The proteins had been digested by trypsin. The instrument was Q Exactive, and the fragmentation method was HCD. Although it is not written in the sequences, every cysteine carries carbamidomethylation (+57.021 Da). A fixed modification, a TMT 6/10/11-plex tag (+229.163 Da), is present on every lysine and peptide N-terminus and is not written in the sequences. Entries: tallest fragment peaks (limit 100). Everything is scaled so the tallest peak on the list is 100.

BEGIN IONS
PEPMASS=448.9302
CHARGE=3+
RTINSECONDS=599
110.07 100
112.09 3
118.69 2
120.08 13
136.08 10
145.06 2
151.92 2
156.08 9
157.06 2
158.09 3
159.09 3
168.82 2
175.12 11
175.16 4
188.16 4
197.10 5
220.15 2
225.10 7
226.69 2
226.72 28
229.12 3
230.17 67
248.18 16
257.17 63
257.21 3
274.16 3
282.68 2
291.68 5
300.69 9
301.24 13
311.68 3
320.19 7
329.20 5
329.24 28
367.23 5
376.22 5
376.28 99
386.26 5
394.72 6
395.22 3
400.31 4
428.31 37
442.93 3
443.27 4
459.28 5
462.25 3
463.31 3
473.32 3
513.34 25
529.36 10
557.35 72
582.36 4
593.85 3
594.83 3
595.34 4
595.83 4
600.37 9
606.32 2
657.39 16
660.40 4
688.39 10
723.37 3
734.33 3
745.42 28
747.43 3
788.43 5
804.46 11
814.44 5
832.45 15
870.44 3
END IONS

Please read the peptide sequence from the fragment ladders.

Taking the precursor at m/z 448.9302 with its charge of 3+, we get a neutral mass of 1343.769 Da.

With water plus a proton (19.018) as the starting point, the y ladder from the C-terminus reads:
y1 376.28: +357.26 = K(+229.16)
y2 513.34: +137.06 = H
y3 600.37: +87.03 = S
y4 657.39: +57.02 = G
y5 788.43: +131.04 = M
Mass difference, last y ion to MH+: 556.35 = a gap, not read here

b series, N-terminal end first, starting from the mass of a proton (1.007):
b1 329.24: +328.23 = V with the terminal +229.16
b2 428.31: +99.07 = V
b3 557.35: +129.04 = E
b4 688.39: +131.04 = M
b5 745.42: +57.03 = G
b6 832.45: +87.03 = S
Spacing between the final b ion and MH+ minus water: 494.32 = a gap (could be H + K(+229.16), in either order)

The spectrum is assigned to VVEMGSHK, calculated mass 1343.764 Da.

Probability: 90%
Identified fragments:
110.07,imm. H
376.28,y1
557.35,b3
230.17,cleaved tag
257.17,y2^2
428.31,b2
745.42,b5
329.24,b1
513.34,y2
657.39,y4
832.45,b6
301.24,a1
804.46,a6
688.39,b4
529.36,a3
300.69,y3^2
600.37,y3
320.19,y4-H2O^2
225.10,int SH
394.72,y5^2
788.43,y5
291.68,y3-H2O^2
329.20,y4^2
814.44,b6-H2O
197.10,int SH-CO
660.40,a4
443.27,precursor-H2O^3 13C
400.31,a2
582.36,y3-H2O
229.12,int VE
442.93,precursor-H2O^3
395.22,y5^2 13C
145.06,int GS